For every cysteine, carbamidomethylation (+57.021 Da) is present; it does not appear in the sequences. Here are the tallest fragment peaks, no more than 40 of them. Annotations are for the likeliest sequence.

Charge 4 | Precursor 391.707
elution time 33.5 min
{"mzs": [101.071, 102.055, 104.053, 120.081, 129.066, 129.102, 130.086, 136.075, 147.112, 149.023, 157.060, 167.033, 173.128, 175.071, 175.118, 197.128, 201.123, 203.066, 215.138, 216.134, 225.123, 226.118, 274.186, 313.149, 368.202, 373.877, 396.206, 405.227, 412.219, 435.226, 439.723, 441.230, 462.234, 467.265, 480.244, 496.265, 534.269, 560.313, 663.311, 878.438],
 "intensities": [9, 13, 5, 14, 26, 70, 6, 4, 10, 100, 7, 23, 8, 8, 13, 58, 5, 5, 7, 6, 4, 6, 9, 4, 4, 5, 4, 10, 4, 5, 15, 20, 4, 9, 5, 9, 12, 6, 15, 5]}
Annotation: 175.118 y1, 274.186 y2, 405.227 y3, 534.269 y4, 663.311 y5, 396.206 y6++, 878.438 y7, 439.723 y7++, 496.265 y8++, 560.313 y9++, 373.877 y9+++, 412.219 y10+++, 441.230 y11+++, 225.123 b2-H2O, 102.055 a1, 215.138 a2, 104.053 immonium M
Potential peptides:
1) EISDKISKEEMVR [99%]
Modified residues: none
Theoretical neutral mass: 1562.7974 Da
Intensity explained: 28%
From protein: Sister chromatid cohesion protein PDS5 homolog B (PDS5B, Q9NTI5)
Residues: 21-33
Protein's organism: Homo sapiens
Measured neutral mass: 1562.799 Da
Order taken from the database: E1-I2

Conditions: Sample from Homo sapiens. The sample: method: strong cation exchange fractionation; extract: strong cation exchange peptide fraction; fraction: SCX fraction 5. Cleaved with trypsin. Frag. method: HCD.